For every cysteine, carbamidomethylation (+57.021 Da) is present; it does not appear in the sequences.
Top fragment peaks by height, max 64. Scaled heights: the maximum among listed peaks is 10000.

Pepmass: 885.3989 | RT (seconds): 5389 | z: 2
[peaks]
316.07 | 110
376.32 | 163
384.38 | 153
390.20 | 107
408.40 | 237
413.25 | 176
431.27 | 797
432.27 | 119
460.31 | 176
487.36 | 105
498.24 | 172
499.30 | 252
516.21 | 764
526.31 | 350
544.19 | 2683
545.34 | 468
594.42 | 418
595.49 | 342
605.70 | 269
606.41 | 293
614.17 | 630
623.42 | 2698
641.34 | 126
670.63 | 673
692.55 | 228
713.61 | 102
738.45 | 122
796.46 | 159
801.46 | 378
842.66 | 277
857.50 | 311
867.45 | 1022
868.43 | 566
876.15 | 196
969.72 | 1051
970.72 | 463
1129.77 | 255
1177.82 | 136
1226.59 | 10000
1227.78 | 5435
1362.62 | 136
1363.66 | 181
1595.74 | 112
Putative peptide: DAEDIPCPDYWGGLR[+6.0201] (near certain)
Elemental formula: C71[13C]6H110N20O26S; Share of listed intensity explained: 83%; Source protein: Pyridoxamine 5'-phosphate oxidase (PDX3, P38075); Protein's organism: Saccharomyces cerevisiae; Neutral mass: 1768.783 Da; Residues whose order the peaks leave open: D1-D4, P8-Y10, G12-R15
Annotation: 1226.59: y10, 1227.78: y10 iso1, 623.42: b6-H2O, 544.19: b5, 969.72: y8, 431.27: b4, 516.21: a5, 670.63: y11++, 614.17: y10++, 545.34: b5 iso1, 970.72: y8 iso1, 594.42: y5, 801.46: b7, 526.31: b5-H2O, 1129.77: y9, 408.40: y4, 413.25: b4-H2O, 1362.62: b11, 432.27: b4 iso1

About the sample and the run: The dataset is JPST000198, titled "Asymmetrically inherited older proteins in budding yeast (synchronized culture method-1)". Biological source: Saccharomyces cerevisiae. Experimental condition: material: mother cells; treatment: alpha-factor synchronization; time: one cell cycle after G1 release; fraction: fraction 1. Digestion was done with trypsin. Instrument for these spectra: LTQ Orbitrap. Fragments were measured at unit resolution, so match them within 0.5 m/z.